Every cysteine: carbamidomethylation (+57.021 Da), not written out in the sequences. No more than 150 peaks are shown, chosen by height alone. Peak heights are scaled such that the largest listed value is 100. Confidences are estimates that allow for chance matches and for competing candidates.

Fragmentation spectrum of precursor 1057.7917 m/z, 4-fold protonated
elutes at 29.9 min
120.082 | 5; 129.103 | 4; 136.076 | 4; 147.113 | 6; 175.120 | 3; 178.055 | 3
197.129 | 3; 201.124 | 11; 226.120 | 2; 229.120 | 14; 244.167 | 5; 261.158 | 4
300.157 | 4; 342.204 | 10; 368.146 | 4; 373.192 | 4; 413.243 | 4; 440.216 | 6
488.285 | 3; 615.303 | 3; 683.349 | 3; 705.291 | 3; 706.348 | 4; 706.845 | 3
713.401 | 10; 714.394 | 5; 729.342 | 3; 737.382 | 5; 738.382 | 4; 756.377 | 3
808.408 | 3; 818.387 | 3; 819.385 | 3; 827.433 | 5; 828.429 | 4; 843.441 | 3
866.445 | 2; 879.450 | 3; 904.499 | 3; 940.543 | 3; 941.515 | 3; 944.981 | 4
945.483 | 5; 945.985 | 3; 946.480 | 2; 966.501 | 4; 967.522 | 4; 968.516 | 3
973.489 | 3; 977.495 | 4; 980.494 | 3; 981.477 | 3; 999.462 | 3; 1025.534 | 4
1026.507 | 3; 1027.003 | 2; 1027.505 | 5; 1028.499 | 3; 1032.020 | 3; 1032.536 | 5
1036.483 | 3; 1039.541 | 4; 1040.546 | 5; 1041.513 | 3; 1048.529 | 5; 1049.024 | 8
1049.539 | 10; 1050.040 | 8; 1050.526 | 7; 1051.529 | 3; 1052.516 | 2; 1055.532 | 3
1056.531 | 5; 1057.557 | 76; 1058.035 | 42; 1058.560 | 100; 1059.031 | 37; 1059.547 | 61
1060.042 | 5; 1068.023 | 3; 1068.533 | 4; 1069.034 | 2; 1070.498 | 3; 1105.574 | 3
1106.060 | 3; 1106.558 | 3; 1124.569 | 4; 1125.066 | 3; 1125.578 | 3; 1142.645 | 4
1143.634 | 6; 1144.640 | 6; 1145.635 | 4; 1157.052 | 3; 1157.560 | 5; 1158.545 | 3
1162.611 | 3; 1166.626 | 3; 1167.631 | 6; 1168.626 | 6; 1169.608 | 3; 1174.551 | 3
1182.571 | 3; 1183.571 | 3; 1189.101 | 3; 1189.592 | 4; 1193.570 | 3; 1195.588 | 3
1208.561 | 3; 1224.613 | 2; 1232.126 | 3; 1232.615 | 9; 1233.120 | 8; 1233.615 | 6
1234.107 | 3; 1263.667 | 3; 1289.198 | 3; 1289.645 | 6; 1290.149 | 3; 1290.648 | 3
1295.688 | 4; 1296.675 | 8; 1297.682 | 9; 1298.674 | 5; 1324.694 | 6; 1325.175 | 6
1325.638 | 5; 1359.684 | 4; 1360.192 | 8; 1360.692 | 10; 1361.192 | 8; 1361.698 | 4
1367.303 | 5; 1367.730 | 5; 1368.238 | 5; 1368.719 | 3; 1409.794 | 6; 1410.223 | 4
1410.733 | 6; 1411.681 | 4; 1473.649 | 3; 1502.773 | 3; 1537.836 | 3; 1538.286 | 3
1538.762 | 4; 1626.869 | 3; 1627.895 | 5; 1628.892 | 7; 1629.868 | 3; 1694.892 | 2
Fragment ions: 147.11 y1+ +K | 261.16 y2+ +N | 488.29 y4+ +NI | 713.40 y6+ +PQ | 827.43 y7+ +N | 940.54 y8+ +L | 1055.53 y9+ +D | 1232.13 y22++ | 1359.68 y25++ +AAL | 229.12 b2+ +DL | 342.20 b3+ +I | 413.24 b4+ +A | 615.30 b6+ +DS | 729.34 b7+ +N | 1411.68 b14+ | 129.10 y1-H2O+ | 300.16 y5-NH3++ | 201.12 a2+ | 828.43 y7+ 13C | 1360.19 y25++ 13C | 1360.69 y25++ 13C2 | 1361.19 y25++ 13C3
Proposed peptide: DLIADSNPMVVANAVAALSEISESHPNSNLLDLNPQNINK [fairly high]
Theoretical neutral mass: 4227.1118 Da | Error: +6.1 ppm | Explained intensity: 13% | Bond coverage: 15 of 39 | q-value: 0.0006 | Measured neutral mass: 4227.138 Da

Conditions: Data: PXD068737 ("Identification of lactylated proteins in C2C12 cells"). The sample under study is from Mus musculus. The proteins had been digested by trypsin. Spectra were acquired by HCD fragmentation; the instrument was Orbitrap Exploris 480.